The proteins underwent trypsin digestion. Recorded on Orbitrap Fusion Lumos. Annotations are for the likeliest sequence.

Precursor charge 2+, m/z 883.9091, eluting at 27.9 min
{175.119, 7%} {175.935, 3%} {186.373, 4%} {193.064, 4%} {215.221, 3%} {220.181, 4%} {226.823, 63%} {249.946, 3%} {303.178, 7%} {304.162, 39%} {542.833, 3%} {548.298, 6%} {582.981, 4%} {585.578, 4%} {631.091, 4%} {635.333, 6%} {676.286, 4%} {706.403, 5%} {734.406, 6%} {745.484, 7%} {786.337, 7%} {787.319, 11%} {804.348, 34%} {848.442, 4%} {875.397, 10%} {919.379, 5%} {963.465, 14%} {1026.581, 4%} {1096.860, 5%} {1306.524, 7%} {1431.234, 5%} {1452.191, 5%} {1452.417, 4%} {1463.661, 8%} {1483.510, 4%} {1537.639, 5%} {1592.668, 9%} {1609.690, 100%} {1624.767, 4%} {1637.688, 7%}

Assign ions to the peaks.
y2 at 304.16 | y7 at 804.35 | b7 at 963.47 | y7-NH3 at 787.32 | parent-NH3^2+ at 875.40 | b12 at 1463.66 | y1 at 175.12 | y7-H2O at 786.34 | b4 at 635.33 | b3 at 548.30 | b5 at 734.41 | y8 at 919.38 | a5 at 706.40 | y6 at 676.29 | b6 at 848.44

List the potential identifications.
* [TMTpro]-GGESVNDQGAEDQ[Deamidated]R - confident

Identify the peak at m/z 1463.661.
Peak m/z 1463.661 -> b12: the first 12 residues (GGESVNDQGAED), charge 1+.